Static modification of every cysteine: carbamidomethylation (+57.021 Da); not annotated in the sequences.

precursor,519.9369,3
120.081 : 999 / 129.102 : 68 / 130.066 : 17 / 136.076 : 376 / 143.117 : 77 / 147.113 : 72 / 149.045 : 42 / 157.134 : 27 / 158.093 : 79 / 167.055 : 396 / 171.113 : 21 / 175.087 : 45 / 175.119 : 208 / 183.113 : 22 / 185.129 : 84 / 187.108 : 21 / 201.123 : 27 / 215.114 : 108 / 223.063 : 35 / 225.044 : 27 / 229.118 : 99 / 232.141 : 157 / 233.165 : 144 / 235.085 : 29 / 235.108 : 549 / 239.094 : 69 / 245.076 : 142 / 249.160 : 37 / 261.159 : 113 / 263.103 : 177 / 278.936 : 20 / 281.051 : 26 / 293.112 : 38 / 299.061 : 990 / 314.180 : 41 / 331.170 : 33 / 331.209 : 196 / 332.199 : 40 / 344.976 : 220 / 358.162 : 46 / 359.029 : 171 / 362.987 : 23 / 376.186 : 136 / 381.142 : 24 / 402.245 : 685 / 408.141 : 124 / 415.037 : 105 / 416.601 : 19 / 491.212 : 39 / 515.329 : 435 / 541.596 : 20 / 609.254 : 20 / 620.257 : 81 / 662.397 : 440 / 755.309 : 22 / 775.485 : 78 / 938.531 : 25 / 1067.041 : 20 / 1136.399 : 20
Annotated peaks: {"y(1)": 175.119, "y(2)": 232.141, "y(3)": 331.209, "y(4)": 402.245, "y(5)": 515.329, "y(6)": 662.397, "y(7)": 775.485, "b(2)": 263.103, "b(3)": 376.186, "b(4)": 491.212, "b(5)": 620.257, "y(1)-NH3": 158.093, "y(2)-NH3": 215.114, "y(3)-NH3": 314.180, "a(2)": 235.108, "internal-AV-CO": 143.117, "internal-LA-CO": 157.134, "internal-AV": 171.113, "internal-LA": 185.129, "internal-LD-CO": 201.123, "internal-LD": 229.118, "internal-FL-CO": 233.165, "internal-DE": 245.076, "internal-FL": 261.159, "internal-EY": 293.112, "internal-FLA": 332.199, "internal-LDE": 358.162, "internal-DEY": 408.141, "imm. F": 120.081, "imm. Y": 136.076}
Peptide call: DFLDEYIFLAVGR
Est. probability: 99%
PTMs: none
Formula: C74H108N16O21
Mass error: +0.9 ppm
Neutral mass: 1556.789 Da

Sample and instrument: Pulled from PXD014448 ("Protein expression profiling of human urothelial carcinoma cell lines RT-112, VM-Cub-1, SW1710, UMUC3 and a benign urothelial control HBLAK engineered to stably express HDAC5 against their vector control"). The material is from Homo sapiens. Conditions of this sample: strain: RT-112; material: cultured cells; genotype: empty vector control; health: urothelial carcinoma; medium: DMEM GlutaMAX with 10% fetal calf serum. The peptides come from proteins digested with trypsin. Setup: Q Exactive, HCD.